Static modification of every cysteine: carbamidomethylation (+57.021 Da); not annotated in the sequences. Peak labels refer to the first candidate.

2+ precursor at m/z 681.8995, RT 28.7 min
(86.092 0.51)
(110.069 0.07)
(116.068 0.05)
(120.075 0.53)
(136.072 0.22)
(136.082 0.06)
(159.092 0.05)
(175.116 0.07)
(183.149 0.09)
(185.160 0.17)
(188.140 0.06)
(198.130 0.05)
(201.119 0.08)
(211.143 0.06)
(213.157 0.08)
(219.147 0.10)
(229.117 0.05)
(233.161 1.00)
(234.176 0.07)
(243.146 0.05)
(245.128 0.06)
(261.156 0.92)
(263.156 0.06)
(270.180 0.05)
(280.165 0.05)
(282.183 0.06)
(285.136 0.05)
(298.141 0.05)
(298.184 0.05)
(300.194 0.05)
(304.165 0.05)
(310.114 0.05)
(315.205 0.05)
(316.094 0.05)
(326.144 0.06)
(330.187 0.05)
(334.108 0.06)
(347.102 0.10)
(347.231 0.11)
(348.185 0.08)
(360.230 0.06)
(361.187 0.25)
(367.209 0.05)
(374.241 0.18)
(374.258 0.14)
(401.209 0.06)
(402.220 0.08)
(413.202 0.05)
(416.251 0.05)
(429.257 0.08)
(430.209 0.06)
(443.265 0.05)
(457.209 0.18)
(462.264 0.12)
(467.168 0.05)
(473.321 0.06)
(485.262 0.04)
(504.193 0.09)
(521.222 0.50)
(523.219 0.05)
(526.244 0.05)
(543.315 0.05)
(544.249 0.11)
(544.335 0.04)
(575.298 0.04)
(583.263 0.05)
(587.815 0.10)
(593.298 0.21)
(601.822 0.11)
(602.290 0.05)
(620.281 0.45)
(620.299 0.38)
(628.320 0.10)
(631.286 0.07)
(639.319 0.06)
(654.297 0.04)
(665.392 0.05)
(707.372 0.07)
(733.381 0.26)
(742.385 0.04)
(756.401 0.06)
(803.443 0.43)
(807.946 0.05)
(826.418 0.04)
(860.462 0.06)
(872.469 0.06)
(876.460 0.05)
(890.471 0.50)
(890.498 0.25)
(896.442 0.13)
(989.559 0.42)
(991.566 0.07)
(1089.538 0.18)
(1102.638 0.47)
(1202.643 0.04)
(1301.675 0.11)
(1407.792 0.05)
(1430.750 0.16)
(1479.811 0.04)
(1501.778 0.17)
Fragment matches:
| m/z | ion |
|---|---|
| 233.16 | a2 |
| 261.16 | b2 |
| 890.47 | y8 |
| 1102.64 | y10 |
| 803.44 | y7 |
| 593.30 | y5 |
| 374.24 | b3 |
| 462.26 | y4 |
| 544.25 | PIMDS internal |
| 347.23 | y3 |
| 402.22 | y7^2 |
| 872.47 | y8-H2O |
| 473.32 | b4 |
| 282.18 | LVS-H2O internal |
| 360.23 | FLV internal |
| 334.11 | MDS internal |
| 243.15 | b2-H2O |
| 300.19 | LVS internal |
| 575.30 | y5-H2O |
Best candidate: LFLVSPIMDSIK
Conf.: 0.99
Modified residues: none | Molecular formula: C64H107N13O17S | Explained intensity: 34% | Bonds covered: 7 of 11 | Neutral mass: 1361.784 Da

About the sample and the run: The sample is from Schistosoma haematobium. First in-depth proteomic characterisation of Schistosoma haematobium extracts that interact with the host: adult excretory/secretory products, adult tegument, egg excretory/secretory products and soluble egg antigens. Adult ES, tegument and egg ES were fractionated by OFFGEL electrophoresis into 24 fractions per replicate, while soluble egg antigen samples were digested in solution; numbers of replicates differ between extracts. Sample details: run type: fraction series; strain: Egyptian strain; extract: OFFGEL fraction, trypsin digest; fraction: 10. Protease used: trypsin. Acquired on TripleTOF 5600.